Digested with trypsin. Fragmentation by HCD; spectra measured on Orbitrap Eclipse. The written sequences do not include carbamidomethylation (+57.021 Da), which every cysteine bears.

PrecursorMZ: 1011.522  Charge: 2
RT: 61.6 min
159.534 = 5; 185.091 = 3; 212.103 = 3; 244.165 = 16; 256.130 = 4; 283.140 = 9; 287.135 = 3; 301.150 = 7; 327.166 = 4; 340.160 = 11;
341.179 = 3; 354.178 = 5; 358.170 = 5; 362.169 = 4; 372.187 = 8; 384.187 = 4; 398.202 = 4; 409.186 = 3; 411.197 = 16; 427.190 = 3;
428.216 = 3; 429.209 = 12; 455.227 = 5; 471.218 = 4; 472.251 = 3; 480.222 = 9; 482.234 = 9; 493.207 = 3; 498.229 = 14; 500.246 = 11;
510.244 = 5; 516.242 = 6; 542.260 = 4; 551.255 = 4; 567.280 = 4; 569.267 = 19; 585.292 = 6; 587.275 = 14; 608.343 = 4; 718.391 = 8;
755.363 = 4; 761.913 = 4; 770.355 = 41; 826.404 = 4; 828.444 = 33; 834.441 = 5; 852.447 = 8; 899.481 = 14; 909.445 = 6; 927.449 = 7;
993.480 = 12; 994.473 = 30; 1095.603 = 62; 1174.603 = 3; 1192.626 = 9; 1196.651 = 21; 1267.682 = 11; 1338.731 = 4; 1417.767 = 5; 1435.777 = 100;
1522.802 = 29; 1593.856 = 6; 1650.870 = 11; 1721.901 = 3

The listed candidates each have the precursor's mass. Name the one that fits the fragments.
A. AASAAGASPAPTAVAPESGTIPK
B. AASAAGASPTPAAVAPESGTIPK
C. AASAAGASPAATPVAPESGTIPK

Answer: C
The matched b and y ions number 18 for A, 16 for B and 22 for C.

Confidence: very strong, 99%
Fragment annotation:
* 185.09 = int SP
* 212.10 = b3-H2O
* 244.17 = y2
* 256.13 = int ASP
* 283.14 = b4-H2O
* 287.14 = int SAAG
* 301.15 = b4
* 327.17 = int ASPA
* 341.18 = int PAAT
* 354.18 = b5-H2O
* 372.19 = b5
* 411.20 = b6-H2O
* 429.21 = b6
* 472.25 = a7
* 482.23 = b7-H2O
* 500.25 = b7
* 569.27 = b8-H2O
* 587.28 = b8
* 718.39 = y15++
* 755.36 = b10
* 761.91 = y16++
* 826.40 = b11
* 828.44 = y8
* 852.45 = y19-H2O++
* 899.48 = y9
* 909.45 = b12-H2O
* 927.45 = b12
* 1095.60 = y11
* 1196.65 = y12
* 1267.68 = y13
* 1338.73 = y14
* 1417.77 = y15-H2O
* 1435.78 = y15
* 1522.80 = y16
* 1593.86 = y17
* 1650.87 = y18
* 1721.90 = y19